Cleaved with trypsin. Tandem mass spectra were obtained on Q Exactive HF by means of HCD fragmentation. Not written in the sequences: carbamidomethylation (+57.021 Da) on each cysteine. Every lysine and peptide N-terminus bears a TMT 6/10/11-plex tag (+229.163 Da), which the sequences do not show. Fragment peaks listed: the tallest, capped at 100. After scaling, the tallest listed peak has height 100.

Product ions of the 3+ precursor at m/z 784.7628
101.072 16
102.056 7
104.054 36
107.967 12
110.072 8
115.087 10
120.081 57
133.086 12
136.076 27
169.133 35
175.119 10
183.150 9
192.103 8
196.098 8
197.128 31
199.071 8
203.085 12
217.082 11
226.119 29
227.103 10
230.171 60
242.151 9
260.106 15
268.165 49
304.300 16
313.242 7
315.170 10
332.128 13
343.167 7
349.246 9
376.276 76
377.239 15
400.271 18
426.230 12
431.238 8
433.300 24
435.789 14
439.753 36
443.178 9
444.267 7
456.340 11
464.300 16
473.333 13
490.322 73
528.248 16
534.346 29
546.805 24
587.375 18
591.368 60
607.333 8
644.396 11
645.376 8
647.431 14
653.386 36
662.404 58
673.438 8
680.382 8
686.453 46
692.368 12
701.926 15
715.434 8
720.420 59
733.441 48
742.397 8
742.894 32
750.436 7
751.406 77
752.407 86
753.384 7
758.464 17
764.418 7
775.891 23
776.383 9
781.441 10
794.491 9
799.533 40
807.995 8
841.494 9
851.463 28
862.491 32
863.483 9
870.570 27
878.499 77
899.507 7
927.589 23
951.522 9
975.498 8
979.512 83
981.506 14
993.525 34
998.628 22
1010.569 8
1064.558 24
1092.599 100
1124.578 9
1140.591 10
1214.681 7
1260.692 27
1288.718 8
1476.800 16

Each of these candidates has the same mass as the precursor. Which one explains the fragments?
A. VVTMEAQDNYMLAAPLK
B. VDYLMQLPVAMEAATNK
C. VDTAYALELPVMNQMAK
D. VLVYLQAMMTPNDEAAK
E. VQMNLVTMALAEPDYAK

Candidate B, VDYLMQLPVAMEAATNK.

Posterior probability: 0.99
Assigned peaks: imm. Q (101.072) | imm. E (102.056) | imm. M (104.054) | imm. Y (136.076) | internal PV-CO (169.133) | internal PV (197.128) | internal AM (203.085) | tag ion (230.171) | internal QL (242.151) | internal MQ (260.106) | internal PVA (268.165) | internal AME (332.128) | y1 (376.276) | b2 (444.267) | y2 (490.322) | internal PVAME (528.248) | y3 (591.368) | b3 (607.333) | y4-H2O (644.396) | y4-NH3 (645.376) | y4 (662.404) | y5-H2O (715.434) | b4 (720.420) | y5 (733.441) | b5 (851.463) | y6 (862.491) | a6 (951.522) | b6 (979.512) | y7 (993.525) | y8 (1064.558) | b7 (1092.599) | y10 (1260.692) | b9 (1288.718)